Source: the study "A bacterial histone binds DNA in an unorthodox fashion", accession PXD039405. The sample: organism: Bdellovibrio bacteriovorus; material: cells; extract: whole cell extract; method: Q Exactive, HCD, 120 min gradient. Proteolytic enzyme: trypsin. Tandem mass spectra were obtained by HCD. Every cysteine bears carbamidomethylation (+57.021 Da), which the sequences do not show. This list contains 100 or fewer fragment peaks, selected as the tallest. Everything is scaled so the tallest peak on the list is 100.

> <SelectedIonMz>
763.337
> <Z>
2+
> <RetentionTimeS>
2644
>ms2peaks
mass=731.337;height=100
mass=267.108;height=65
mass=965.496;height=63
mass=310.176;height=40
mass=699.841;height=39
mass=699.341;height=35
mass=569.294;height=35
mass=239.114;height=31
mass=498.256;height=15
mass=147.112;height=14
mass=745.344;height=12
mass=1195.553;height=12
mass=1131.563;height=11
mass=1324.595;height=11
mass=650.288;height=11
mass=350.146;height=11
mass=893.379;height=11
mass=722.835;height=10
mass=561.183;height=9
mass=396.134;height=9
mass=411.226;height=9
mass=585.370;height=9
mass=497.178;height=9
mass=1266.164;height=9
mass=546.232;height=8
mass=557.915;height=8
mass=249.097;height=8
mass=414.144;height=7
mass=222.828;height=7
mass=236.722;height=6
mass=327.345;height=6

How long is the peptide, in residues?
13 residues.

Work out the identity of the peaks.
{"y1": 147.112, "a2": 239.114, "b2-H2O": 249.097, "b2": 267.108, "y2": 310.176, "b3-CH4SO": 350.146, "b3-H2O": 396.134, "y3": 411.226, "b3": 414.144, "b4-CH4SO": 497.178, "y4": 498.256, "b4": 561.183, "y5": 569.294, "p-CH4SO^2+": 731.337, "b8-CH4SO": 893.379, "y9": 965.496}

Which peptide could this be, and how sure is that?
HEM[Oxidation]M[Oxidation]PAVEASTYK
ID confidence: confident
Could also be: none close

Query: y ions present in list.
y1, y2, y3, y4, y5 and y9.

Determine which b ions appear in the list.
b2, b3 and b4.